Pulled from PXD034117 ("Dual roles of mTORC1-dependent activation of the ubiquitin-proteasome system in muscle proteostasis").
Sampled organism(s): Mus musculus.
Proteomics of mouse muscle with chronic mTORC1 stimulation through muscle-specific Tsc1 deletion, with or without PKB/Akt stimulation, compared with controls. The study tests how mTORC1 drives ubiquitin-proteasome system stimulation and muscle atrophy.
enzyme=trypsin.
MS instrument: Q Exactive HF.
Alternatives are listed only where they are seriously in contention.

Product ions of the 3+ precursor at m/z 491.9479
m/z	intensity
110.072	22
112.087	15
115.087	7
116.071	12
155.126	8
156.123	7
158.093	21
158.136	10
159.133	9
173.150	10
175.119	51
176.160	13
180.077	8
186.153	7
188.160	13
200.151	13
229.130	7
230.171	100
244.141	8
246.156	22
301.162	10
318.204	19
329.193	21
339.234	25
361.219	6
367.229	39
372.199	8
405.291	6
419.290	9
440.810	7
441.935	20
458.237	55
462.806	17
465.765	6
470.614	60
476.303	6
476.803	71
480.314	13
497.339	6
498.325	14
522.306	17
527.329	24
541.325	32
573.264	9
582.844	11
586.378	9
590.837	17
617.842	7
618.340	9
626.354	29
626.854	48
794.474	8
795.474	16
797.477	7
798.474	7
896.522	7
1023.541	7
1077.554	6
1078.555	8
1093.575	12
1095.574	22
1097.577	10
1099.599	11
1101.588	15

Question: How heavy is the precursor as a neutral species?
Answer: In daltons, 1472.822, from (m/z − 1.00728) × 3.

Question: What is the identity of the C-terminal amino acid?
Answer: Arginine, symbol R.

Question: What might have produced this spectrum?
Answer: [TMT6plex]-HLK[TMT6plex]DEM[Oxidation]AR
Confidence in the match: 0.99

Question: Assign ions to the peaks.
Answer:
230.17  cleaved tag
476.80  b4²⁺
470.61  precursor-CH4SO³⁺
458.24  y4-CH4SO
175.12  y1
367.23  b1
541.33  b5²⁺
339.23  a1
110.07  Imm-H
246.16  y2
329.19  y3-CH4SO
158.09  y1-NH3
112.09  Imm-R-NH3
480.31  b2
586.38  internal LK[TMT6plex]D
419.29  b3²⁺
573.26  y5-CH4SO
229.13  y2-NH3

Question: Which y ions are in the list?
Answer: y1 and y2.

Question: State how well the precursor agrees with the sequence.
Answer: The m/z calculates to 491.9465, so the error is +2.9 ppm.